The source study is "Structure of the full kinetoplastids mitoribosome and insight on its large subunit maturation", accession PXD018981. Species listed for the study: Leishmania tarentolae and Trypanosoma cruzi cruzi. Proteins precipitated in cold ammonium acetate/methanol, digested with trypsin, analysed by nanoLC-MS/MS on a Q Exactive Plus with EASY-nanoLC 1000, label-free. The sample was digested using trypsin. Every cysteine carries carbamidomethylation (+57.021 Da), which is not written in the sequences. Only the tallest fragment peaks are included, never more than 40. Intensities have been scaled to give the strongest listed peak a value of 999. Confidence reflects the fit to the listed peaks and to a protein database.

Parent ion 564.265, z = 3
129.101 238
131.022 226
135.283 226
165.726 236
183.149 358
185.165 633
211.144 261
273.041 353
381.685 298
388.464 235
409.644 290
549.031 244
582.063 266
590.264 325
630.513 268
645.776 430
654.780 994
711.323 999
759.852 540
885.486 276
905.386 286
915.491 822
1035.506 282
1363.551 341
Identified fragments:
  381.685 y6++
  590.264 y10++
  654.780 y11++
  711.323 y12++
  759.852 y13++
  645.776 y11-H2O++
Likeliest peptide: ATPLESQSDAACRER
Estimated probability: 90%
Formula: C66H111N23O27S
Intensity explained: 38%
Bonds covered: 5 of 14
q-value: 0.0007